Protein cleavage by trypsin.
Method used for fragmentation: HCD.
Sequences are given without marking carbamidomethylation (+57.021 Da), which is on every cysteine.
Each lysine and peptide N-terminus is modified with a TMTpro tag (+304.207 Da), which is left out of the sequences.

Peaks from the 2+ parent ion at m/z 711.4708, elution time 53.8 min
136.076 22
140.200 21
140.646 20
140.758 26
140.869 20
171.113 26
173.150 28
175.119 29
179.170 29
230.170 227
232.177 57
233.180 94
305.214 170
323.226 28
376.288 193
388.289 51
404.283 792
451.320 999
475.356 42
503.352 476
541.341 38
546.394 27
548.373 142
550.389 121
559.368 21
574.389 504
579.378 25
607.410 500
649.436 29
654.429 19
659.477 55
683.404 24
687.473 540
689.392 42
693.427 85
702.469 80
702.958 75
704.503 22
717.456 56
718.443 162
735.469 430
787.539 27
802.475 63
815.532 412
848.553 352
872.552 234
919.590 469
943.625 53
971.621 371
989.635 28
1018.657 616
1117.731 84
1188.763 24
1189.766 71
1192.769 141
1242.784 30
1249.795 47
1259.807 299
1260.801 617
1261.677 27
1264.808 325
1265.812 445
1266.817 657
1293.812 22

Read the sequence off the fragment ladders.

With m/z 711.4708 and charge 2+, the precursor has a neutral mass of 1420.927 Da.

With water plus a proton (19.018) as the starting point, the y ladder from the C-terminus reads:
y1 451.320: +432.302 = K(+304.21)
y2 550.389: +99.069 = V
y3 607.410: +57.021 = G
y4 735.469: +128.059 = Q
y5 848.553: +113.084 = L/I
y6 919.590: +71.037 = A
y7 1018.657: +99.067 = V
Between the last y ion and the whole peptide (MH+): 403.28 = V with the terminal +304.21

The b ladder begins at 1.007 (a proton) and is read from the N-terminus:
b1 404.283: +403.276 = V with the terminal +304.21
b2 503.352: +99.069 = V
b3 574.389: +71.037 = A
b4 687.473: +113.084 = L/I
b5 815.532: +128.059 = Q
b6 872.552: +57.020 = G
b7 971.621: +99.069 = V
The gap from the last b ion to the whole peptide (MH+, less water) is 432.30, which corresponds to K(+304.21)

Answer: the peptide is VVAIQGVK, with calculated mass 1420.926 Da. The steps do not tell L from I, so the letters chosen there are not shown by the ladders.

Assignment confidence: 99%
Explained peaks: 451.320: y1 +K, 550.389: y2 +V, 607.410: y3 +G, 735.469: y4 +Q, 848.553: y5 +I, 919.590: y6 +A, 1018.657: y7 +V, 404.283: b1 +V, 503.352: b2 +V, 574.389: b3 +A, 687.473: b4 +I, 815.532: b5 +Q, 872.552: b6 +G, 971.621: b7 +V, 717.456: y4-H2O, 718.443: y4-NH3, 376.288: a1, 475.356: a2, 546.394: a3, 659.477: a4, 787.539: a5, 943.625: a7, 702.469: precursor-H2O^2+, 702.958: precursor-NH3^2+, 171.113: VA internal, 305.214: whole tag